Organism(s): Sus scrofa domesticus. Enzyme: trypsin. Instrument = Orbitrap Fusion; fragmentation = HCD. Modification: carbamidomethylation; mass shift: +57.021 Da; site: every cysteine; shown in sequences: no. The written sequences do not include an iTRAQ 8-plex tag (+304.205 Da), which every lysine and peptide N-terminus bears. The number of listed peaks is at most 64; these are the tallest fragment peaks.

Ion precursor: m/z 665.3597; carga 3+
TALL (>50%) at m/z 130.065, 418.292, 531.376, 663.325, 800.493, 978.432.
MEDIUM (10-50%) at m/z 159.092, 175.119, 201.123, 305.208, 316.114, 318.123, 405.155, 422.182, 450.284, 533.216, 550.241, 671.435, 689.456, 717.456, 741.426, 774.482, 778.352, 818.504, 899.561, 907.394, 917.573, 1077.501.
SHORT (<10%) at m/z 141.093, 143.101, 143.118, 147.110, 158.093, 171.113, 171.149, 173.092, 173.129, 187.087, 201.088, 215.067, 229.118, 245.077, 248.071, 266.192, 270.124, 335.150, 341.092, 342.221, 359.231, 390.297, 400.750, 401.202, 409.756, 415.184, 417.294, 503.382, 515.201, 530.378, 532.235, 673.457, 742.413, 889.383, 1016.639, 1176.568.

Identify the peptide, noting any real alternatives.
LLWTVVAEDIQSCR
Chance of being right: 99%
Close rivals: -

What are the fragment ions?
175.119 [y1]; 335.150 [y2]; 422.182 [y3]; 550.241 [y4]; 663.325 [y5]; 778.352 [y6]; 907.394 [y7]; 978.432 [y8]; 1077.501 [y9]; 1176.568 [y10]; 531.376 [b2]; 717.456 [b3]; 818.504 [b4]; 917.573 [b5]; 1016.639 [b6]; 158.093 [y1-NH3]; 318.123 [y2-NH3]; 405.155 [y3-NH3]; 532.235 [y4-H2O]; 533.216 [y4-NH3]; 889.383 [y7-H2O]; 800.493 [b4-H2O]; 899.561 [b5-H2O]; 503.382 [a2]; 143.118 [internal VA-CO]; 171.113 [internal VA]; 173.092 [internal AE-CO]; 173.129 [internal TV-CO]; 201.088 [internal AE]; 201.123 [internal TV]; 229.118 [internal DI]; 245.077 [internal ED]; 248.071 [internal SC]; 316.114 [internal AED]; 415.184 [internal VAED]; 159.092 [imm W]

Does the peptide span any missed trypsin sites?
None were missed.

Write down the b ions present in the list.
b2, b3, b4, b5 and b6.

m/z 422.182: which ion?
The ion y3 accounts for m/z 422.182: the last 3 residues (SCR), charge 1+.

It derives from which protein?
Titin (A0A480SN35), residues 15292 to 15305; the same sequence is also encoded elsewhere (other genes: 19).